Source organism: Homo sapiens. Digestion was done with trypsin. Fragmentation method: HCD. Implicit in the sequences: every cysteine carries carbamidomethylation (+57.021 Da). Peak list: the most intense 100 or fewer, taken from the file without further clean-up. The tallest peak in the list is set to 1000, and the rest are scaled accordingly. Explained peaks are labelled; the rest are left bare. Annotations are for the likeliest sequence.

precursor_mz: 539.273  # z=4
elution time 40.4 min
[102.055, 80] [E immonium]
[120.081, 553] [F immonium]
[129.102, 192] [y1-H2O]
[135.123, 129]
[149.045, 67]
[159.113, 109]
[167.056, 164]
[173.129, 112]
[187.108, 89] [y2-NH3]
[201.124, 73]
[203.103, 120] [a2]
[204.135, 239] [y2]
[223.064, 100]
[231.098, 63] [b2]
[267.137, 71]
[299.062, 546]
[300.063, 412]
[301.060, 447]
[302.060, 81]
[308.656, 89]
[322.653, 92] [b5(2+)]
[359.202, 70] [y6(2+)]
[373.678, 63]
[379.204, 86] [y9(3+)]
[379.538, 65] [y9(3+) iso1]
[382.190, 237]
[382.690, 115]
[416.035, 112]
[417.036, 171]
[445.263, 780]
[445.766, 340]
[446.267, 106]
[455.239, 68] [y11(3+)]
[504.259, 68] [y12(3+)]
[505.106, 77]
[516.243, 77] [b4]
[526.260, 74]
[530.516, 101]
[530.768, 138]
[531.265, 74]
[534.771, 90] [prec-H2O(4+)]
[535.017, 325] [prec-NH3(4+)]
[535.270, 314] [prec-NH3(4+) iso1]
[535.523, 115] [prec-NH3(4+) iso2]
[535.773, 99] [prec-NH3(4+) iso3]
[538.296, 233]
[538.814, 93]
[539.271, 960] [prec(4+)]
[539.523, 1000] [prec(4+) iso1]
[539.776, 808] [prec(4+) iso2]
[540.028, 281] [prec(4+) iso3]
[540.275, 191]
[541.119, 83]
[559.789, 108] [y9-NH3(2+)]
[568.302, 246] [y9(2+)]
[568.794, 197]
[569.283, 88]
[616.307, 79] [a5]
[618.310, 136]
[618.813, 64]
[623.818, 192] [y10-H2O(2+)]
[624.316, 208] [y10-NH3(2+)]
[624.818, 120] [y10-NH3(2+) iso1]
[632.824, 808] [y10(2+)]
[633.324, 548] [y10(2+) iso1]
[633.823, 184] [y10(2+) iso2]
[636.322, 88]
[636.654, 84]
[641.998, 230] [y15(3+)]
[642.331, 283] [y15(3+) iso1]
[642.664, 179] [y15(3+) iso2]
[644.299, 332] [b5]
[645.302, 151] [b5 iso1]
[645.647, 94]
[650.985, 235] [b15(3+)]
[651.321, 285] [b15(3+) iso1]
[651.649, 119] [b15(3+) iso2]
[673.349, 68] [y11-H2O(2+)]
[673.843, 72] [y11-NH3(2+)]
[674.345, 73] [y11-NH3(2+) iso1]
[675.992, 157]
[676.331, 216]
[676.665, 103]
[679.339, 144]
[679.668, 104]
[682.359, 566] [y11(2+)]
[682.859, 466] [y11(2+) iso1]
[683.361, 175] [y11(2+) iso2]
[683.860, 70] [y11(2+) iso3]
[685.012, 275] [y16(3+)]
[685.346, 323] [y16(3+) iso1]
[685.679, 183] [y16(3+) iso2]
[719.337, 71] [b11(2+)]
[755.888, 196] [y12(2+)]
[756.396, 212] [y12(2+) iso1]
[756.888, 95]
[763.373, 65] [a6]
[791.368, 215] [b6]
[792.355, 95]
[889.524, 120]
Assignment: TEREQFVEFRDKNRDGK
Probability correct: 99%
Molecular formula: C91H144N30O31 | Bond coverage: 9 of 16 | Precursor neutral mass: 2153.063 Da | Order not fixed by the main ion series: R3-E4, F9-D11, K12-D15, G16-K17